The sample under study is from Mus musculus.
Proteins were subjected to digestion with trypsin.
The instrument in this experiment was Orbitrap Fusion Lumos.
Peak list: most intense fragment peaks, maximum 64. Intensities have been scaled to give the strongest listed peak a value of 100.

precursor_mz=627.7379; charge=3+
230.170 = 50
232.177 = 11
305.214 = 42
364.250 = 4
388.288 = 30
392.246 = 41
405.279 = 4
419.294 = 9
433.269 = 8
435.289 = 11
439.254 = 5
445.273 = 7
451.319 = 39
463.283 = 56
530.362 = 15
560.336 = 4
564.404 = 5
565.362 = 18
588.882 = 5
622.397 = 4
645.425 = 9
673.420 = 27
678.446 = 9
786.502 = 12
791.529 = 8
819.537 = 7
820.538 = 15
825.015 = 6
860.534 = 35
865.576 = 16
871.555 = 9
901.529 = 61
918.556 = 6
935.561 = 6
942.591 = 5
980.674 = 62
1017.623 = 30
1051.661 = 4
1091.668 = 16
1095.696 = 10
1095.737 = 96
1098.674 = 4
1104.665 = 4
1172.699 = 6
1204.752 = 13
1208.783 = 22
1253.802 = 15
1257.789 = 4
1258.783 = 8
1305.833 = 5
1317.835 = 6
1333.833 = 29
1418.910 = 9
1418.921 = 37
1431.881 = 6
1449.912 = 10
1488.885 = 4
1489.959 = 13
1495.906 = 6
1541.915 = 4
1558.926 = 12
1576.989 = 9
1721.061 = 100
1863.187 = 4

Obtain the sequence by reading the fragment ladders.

In neutral form, the 3+ precursor at m/z 627.7379 has a mass of 1880.192 Da.

Starting from water plus a proton (19.018), the y series reads from the C-terminus:
y1 451.319: +432.301 = K(+304.21)
y3 980.674: +529.355 = a gap consistent with K(+304.21) + P
y4 1095.696: +115.022 = D
y5 1208.783: +113.087 = L/I
y7 1418.921: +210.138 = a gap consistent with L/I + P
y8 1489.959: +71.038 = A
Last y ion to whole peptide (MH+): 391.24 = S with the terminal +304.21

The b series is read from the N-terminus and starts from a proton (1.007):
b1 392.246: +391.239 = S with the terminal +304.21
b2 463.283: +71.037 = A
b3 560.336: +97.053 = P
b4 673.420: +113.084 = L/I
b5 786.502: +113.082 = L/I
b6 901.529: +115.027 = D
b7 1333.833: +432.304 = K(+304.21)
(MH+ - H2O) less the final b ion: 529.36 = a gap consistent with K(+304.21) + P

Joining the ladders at b 1333.833 and y 451.319: 97.05 = P

(tmtpro)-SAPILDK(tmtpro)PK(tmtpro) matches; calculated mass 1880.192 Da. The mass differences alone cannot distinguish L from I.

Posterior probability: 99%
Fragment assignments:
305.214 → cleaved tag
364.250 → a1
392.246 → b1
435.289 → a2
439.254 → PILD internal
445.273 → b2-H2O
451.319 → y1
463.283 → b2
530.362 → y2-H2O
560.336 → b3
645.425 → a4
673.420 → b4
786.502 → b5
871.555 → PILDK(tmtpro) internal
901.529 → b6
980.674 → y3
1095.696 → y4
1208.783 → y5
1305.833 → a7
1333.833 → b7
1418.921 → y7
1489.959 → y8